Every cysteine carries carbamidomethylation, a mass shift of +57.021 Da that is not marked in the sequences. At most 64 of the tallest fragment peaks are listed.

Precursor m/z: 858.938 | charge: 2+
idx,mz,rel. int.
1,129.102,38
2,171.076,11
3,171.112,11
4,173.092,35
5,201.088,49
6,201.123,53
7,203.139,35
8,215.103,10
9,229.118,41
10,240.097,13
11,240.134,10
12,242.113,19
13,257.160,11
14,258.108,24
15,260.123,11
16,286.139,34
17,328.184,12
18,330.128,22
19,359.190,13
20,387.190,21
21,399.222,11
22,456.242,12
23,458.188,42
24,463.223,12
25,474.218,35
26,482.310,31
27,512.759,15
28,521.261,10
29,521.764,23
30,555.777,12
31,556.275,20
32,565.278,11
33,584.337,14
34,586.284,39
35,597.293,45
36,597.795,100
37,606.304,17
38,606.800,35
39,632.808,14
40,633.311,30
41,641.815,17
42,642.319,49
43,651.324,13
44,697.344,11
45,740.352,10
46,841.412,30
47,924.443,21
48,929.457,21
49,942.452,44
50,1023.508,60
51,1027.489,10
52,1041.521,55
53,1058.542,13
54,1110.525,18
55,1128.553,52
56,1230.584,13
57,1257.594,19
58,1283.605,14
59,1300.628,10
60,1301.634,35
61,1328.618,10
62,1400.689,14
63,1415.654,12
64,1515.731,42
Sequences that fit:
1. AEEQKPSATVSTAVDLA: firm
Chemical formula: C72H121N19O29
Monoisotopic mass: 1715.8578 Da
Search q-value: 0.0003
From protein: uracil phosphoribosyltransferase (SMACR_07016, A0A8S8ZFL1)
Protein positions: 19-35
Order taken from the database: A1-E2, P6-A8, T12-A13, V14-D15, L16-A17
Peak identities:
  203.139 y2
  201.088 b2
  330.128 b3
  458.188 b4
  586.284 b5
  841.412 b8
  942.452 b9
  1041.521 b10
  521.261 b10²⁺
  1128.553 b11
  1300.628 b13
  399.222 y4-H2O
  924.443 b9-H2O
  1023.508 b10-H2O
  555.777 b11-H2O²⁺
  606.304 b12-H2O²⁺
  1283.605 b13-NH3
  641.815 b13-H2O²⁺
  173.092 a2
  171.112 AV internal
  201.123 TV internal
  215.103 VD internal
  229.118 DL internal
  240.097 EQ-H2O internal
  242.113 SAT-H2O internal
  257.160 QK internal
  258.108 EQ internal
  260.123 SAT internal
  286.139 AVD internal
  328.184 VDL internal
  359.190 SATV internal
  387.190 TAVD internal
  456.242 PSATV internal

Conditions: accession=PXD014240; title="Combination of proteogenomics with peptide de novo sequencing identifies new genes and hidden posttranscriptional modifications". Taxon: Sordaria macrospora. Experimental condition: strain: R19027 (wild type); genotype: wild type; genome: PRJNA391581; material: mycelium; time: 7 days; medium: BMM liquid medium; method: trypsin digestion, pH 8. The proteins underwent trypsin digestion.